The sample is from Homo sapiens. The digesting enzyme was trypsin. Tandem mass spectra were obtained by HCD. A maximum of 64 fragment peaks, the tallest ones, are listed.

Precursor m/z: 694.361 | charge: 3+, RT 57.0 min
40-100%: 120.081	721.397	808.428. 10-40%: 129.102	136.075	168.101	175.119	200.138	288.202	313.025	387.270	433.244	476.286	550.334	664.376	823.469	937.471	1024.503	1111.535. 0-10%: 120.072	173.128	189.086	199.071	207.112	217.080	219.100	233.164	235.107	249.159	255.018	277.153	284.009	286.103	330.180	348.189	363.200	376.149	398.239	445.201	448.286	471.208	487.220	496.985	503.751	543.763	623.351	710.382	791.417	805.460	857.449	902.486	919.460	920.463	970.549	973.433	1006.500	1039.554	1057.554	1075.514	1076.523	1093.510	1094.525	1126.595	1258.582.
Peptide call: AKYIFSLFSSESGNYVIR
Certainty: very high
Could also be: none
Elemental formula: C97H145N23O28 | Calculated mass: 2080.0629 Da | Intensity explained: 75% | Taxon: Homo sapiens | Neutral mass: 2080.061 Da
Peak assignments: imm(F) = 120.081, imm(Y) = 136.075, y1 = 175.119, SE-CO internal = 189.086, SE-H2O internal = 199.071, b2 = 200.138, FS-CO internal = 207.112, SE internal = 217.080, FS internal = 235.107, YI-CO internal = 249.159, YI internal = 277.153, y2 = 288.202, IFS-H2O internal = 330.180, IFS internal = 348.189, b3 = 363.200, y3 = 387.270, b4 = 476.286, y9-H2O^2 = 503.751, y4 = 550.334, b5 = 623.351, y5 = 664.376, b6 = 710.382, y6 = 721.397, b7-H2O = 805.460, y7 = 808.428, b7 = 823.469, y8-H2O = 919.460, y8-H2O+i = 920.463, y8 = 937.471, y9-H2O = 1006.500, y9 = 1024.503, b9-H2O = 1039.554, y10 = 1111.535, b10-H2O = 1126.595